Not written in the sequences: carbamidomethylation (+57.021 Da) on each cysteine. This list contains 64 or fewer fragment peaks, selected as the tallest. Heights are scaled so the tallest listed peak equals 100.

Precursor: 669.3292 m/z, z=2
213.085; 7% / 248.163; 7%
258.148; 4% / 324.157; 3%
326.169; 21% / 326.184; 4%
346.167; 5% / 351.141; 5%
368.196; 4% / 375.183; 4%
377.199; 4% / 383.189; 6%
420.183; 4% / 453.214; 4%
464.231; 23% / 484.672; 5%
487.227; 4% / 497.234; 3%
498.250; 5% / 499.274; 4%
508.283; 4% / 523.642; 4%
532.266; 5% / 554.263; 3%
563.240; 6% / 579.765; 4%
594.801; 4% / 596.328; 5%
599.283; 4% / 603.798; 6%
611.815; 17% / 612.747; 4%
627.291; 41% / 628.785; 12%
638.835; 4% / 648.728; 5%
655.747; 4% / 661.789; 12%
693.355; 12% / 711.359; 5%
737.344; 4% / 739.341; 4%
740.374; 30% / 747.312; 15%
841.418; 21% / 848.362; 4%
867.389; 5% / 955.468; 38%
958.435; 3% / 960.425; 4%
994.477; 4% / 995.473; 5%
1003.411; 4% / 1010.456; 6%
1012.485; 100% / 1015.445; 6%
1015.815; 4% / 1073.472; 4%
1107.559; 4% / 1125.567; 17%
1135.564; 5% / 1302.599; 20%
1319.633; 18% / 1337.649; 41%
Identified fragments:
1012.485 → y9
627.291 → y5
1337.649 → prec
955.468 → y8
740.374 → y6
464.231 → y4
841.418 → y7
326.169 → b3
611.815 → y11²⁺
1125.567 → y10
693.355 → b7-H2O
213.085 → b2
383.189 → b4
995.473 → y9-H2O+i
711.359 → b7
994.477 → y9-H2O
1107.559 → y10-H2O
377.199 → y3
1073.472 → b10-NH3
497.234 → b5
ID: DPLGNTIYSETK
Confidence: 0.99
Mods: none | Calculated mass: 1336.6511 Da | Error: -5.4 ppm | Intensity explained: 61% | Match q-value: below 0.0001 | Protein: Transmembrane emp24 protein transport domain containing 3 (TMED3, A2VDW4) | Neutral mass: 1336.644 Da | Order taken from the database: E10-K12

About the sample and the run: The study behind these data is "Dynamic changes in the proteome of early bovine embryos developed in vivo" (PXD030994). Biological source: Bos taurus. The sample: strain: Holstein (donor dams); material: pooled embryos; setting: developed in vivo; time: 8-12 cell stage. Cleavage enzyme: trypsin. Instrument: timsTOF Pro.